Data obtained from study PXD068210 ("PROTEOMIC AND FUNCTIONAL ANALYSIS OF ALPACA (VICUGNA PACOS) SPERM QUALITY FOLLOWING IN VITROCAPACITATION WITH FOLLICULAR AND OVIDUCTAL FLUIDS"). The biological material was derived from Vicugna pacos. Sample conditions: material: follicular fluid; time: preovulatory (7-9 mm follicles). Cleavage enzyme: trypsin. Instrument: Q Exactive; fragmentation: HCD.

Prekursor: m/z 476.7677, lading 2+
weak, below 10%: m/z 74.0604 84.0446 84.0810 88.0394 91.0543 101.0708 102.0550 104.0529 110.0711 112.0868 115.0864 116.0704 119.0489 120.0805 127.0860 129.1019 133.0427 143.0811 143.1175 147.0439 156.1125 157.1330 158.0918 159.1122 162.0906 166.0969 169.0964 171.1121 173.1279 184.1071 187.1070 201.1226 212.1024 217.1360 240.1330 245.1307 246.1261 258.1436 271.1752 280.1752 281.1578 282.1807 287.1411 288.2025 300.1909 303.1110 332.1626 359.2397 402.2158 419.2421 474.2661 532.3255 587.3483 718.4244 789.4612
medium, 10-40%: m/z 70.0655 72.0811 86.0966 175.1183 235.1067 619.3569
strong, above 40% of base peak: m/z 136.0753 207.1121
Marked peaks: 175.1183 = y1; 288.2025 = y2; 419.2421 = y3; 532.3255 = y4; 619.3569 = y5; 718.4244 = y6; 789.4612 = y7; 235.1067 = b2; 158.0918 = y1-NH3; 271.1752 = y2-NH3; 402.2158 = y3-NH3; 207.1121 = a2; 143.1175 = AV-CO internal; 159.1122 = VS-CO internal; 169.0964 = VS-H2O internal; 171.1121 = AV internal; 173.1279 = SL-CO internal; 187.1070 = VS internal; 201.1226 = SL internal; 217.1360 = LM-CO internal; 240.1330 = AVS-H2O internal; 245.1307 = LM internal; 258.1436 = AVS internal; 282.1807 = VSL-H2O internal; 300.1909 = VSL internal; 332.1626 = SLM internal; 72.0811 = V immonium; 86.0966 = L/I immonium; 104.0529 = M immonium; 112.0868 = R-NH3 immonium; 136.0753 = Y immonium
Candidates, best first:
1. YAVSLMLR | high, 99%
Molecular formula: C43H73N11O11S
Error: -0.3 ppm
Intensity explained: 77%
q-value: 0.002
Taxon: Vicugna pacos
Cleavage: one end was not made by the enzyme
Stretches of unproven order: none